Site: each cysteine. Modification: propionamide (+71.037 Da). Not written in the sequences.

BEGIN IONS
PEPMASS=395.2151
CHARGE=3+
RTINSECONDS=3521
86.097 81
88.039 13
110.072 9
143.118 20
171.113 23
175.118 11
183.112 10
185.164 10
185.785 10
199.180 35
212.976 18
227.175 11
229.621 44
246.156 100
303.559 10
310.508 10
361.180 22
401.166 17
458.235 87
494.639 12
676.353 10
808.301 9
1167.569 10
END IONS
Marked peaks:
175.118	y1
246.156	y2
361.180	y3
458.235	y4
229.621	y4^2+
227.175	b2
199.180	a2
143.118	internal-IG-CO
171.113	internal-IG
401.166	internal-GIDD
86.097	immonium L/I
88.039	immonium D
Peptide: LIGIDDVPDAR
Assignment confidence: high, 99%
PTMs: none | Formula: C51H86N14O18 | Calculated mass: 1182.6245 Da | Error: -0.8 ppm | Intensity explained: 80% | Bond coverage: 5 of 10 | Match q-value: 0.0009 | Protein match: DAB adaptor protein 2 (DAB2, F1N371) | Species: Bos taurus | Neutral mass: 1182.623 Da | Residues whose order the peaks leave open: G3-V7

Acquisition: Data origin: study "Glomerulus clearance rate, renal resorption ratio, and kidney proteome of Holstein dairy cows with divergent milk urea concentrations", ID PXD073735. Organism of origin: Bos taurus. Experimental condition: strain: German Holstein; material: kidney cortex and medulla; medium: total mixed ration, 15% crude protein. The peptides come from proteins digested with trypsin. These spectra were measured on Q Exactive HF.